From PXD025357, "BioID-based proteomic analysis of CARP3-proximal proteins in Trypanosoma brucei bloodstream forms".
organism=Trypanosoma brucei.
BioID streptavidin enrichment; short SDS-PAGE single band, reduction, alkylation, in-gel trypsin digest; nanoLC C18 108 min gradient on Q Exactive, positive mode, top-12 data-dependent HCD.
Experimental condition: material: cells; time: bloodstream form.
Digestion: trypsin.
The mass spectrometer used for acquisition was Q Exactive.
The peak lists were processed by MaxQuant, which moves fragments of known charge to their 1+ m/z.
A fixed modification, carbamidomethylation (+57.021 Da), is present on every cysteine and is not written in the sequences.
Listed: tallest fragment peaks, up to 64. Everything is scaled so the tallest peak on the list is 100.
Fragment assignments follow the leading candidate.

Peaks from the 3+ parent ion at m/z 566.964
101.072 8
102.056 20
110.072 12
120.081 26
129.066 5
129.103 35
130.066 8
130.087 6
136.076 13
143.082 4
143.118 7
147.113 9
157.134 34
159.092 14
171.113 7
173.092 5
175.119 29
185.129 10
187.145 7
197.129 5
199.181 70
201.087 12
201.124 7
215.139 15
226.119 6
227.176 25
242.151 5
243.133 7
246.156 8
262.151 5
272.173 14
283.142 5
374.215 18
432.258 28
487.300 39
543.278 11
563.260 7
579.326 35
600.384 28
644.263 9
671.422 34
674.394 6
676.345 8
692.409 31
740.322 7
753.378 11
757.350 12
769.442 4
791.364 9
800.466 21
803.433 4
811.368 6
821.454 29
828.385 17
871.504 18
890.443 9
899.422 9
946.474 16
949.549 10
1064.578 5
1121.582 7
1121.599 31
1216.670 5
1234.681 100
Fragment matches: y1 +R at 175.119 | y2 +A at 246.156 | y3 +Q at 374.215 | y4 +L at 487.300 | y5 +L at 600.384 | y6 +A at 671.422 | y7 +E at 800.466 | y8 +A at 871.504 | b6 at 644.263 | b7 +L at 757.350 | b8 +A at 828.385 | b9 +A at 899.422 | b7-17 at 740.322 | b8-17 at 811.368 | imm Q at 101.072 | imm E at 102.056
Best match: NTQNADLAAEALLQAR
Confidence: confident, 99%
Modified residues: none
Chemical formula: C70H119N23O26
Theoretical neutral mass: 1697.8697 Da
Backbone bonds with an ion: 10 of 15
Protein's organism: Trypanosoma brucei
Neutral mass: 1697.870 Da
Residues the ladder does not order: N1-D6